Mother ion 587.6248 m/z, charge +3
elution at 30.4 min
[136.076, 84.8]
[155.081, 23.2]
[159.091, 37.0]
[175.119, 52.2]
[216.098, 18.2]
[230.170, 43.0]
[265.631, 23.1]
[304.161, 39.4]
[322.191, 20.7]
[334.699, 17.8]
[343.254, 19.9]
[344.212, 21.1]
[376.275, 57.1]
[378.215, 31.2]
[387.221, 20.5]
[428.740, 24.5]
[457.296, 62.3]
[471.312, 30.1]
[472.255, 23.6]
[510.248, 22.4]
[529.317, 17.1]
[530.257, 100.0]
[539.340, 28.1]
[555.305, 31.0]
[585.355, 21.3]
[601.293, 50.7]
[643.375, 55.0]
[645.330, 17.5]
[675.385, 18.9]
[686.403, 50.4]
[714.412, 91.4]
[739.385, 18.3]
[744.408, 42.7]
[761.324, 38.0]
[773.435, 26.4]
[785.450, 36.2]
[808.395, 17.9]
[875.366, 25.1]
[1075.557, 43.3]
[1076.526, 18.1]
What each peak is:
  175.12 y1
  304.16 y2
  530.26 y4
  265.63 y4++
  601.29 y5
  761.32 y6
  875.37 y7
  344.21 b1
  457.30 b2
  643.38 b3
  714.41 b4
  785.45 b5
  216.10 int. TN
  159.09 immonium W
  230.17 whole tag
Plausible peptides:
  (tmt)-NLWAATNC(cam)APEER, high
Molecular formula: C72[13C]4H118N21[15N]O24S | Mass error: +0.6 ppm | Cleavages seen: 11 of 12 | Protein: Adenylyl-sulfate reductase subunit alpha (DQK91_00230, A0A6P1ZPA3) | Position in protein: 391-403 | Taxon: Oceanidesulfovibrio marinus | Cleavage: one end was not made by the enzyme

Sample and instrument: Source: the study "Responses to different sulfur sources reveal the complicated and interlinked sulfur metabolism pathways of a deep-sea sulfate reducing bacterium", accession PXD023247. Organism(s): Oceanidesulfovibrio marinus. Experimental condition: run type: fraction series; strain: CS1; material: cells. Proteolysis: trypsin. The spectra come from Q Exactive Plus, and fragmentation was by HCD.